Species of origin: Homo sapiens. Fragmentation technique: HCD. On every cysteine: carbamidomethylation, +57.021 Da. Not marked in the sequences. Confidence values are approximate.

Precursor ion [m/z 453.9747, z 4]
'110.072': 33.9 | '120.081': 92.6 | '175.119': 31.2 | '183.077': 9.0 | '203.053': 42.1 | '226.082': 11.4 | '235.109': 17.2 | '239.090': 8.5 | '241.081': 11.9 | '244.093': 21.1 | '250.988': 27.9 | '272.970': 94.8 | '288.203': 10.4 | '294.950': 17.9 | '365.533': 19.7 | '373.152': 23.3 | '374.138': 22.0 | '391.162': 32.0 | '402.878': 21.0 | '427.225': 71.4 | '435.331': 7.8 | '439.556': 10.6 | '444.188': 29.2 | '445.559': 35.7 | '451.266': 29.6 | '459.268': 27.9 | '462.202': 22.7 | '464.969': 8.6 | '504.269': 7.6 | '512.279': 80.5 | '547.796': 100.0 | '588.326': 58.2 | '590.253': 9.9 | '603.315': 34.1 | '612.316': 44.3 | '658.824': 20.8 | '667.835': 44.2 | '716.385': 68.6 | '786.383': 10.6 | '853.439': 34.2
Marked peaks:
110.072 → imm. H
120.081 → imm. F
175.119 → y(1)
226.082 → b(2)-H2O
244.093 → b(2)
288.203 → y(2)
365.533 → y(9)³⁺
373.152 → b(3)-H2O
374.138 → b(3)-NH3
391.162 → b(3)
427.225 → y(6)²⁺
444.188 → b(4)-H2O
451.266 → y(3)
462.202 → b(4)
512.279 → y(8)²⁺
547.796 → y(9)²⁺
588.326 → y(4)
590.253 → b(5)
603.315 → y(10)-H2O²⁺
612.316 → y(10)²⁺
667.835 → y(11)-NH3²⁺
716.385 → y(5)
853.439 → y(6)
Best match: QDFAQEAGLHQHYIR
Est. probability: 0.99
Modified residues: none; Theoretical neutral mass: 1811.8703 Da; Error: -0.4 ppm; Taxon: Homo sapiens; Measured neutral mass: 1811.870 Da; Stretches of unproven order: Q1-D2, G8-L9